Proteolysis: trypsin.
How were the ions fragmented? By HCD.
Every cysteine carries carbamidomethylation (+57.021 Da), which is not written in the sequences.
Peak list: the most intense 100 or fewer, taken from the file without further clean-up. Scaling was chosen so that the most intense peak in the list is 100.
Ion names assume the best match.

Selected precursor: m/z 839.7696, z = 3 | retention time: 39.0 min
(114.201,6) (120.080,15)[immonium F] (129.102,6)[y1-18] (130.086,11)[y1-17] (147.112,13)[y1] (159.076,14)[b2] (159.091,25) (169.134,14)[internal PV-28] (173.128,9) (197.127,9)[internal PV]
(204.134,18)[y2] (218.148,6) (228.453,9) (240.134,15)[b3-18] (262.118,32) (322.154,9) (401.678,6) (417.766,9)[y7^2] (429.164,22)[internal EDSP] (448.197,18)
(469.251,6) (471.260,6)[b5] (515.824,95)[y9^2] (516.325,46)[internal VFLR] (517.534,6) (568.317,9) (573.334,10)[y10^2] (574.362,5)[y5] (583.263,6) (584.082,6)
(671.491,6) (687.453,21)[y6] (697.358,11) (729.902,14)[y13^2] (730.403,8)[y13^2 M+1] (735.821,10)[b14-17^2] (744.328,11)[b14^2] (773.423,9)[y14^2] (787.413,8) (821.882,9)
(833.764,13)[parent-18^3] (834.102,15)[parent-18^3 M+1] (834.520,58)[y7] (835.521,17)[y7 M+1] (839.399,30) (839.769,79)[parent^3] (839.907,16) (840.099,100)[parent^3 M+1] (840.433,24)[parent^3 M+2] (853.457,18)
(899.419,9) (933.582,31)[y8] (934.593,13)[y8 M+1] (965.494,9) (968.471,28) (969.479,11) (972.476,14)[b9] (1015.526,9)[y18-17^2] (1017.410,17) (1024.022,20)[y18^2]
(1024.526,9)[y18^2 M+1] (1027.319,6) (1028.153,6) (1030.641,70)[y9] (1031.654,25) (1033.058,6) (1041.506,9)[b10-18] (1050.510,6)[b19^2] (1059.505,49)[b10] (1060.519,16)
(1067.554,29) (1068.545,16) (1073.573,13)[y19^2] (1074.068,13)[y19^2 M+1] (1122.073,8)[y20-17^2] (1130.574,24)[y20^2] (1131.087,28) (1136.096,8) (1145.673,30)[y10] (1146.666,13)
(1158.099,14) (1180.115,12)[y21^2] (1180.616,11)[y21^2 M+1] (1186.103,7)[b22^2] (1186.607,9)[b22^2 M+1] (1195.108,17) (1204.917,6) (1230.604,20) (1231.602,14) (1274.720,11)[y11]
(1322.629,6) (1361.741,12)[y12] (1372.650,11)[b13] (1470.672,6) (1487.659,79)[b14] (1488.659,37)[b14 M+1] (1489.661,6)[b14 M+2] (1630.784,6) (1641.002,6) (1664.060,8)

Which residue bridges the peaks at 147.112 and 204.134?
A difference of 57.022 is observed; it matches glycine (G), residue mass 57.021.

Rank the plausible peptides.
{"GTVNVTREDSPSEDPVFLRTLGK": 0.99}

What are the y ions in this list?
y1, y2, y5, y6, y7, y8, y9, y10, y11, y12, y13, y14, y18, y19, y20 and y21.

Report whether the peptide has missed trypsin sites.
Cleavage was missed after R7 and R19, for a total of 2.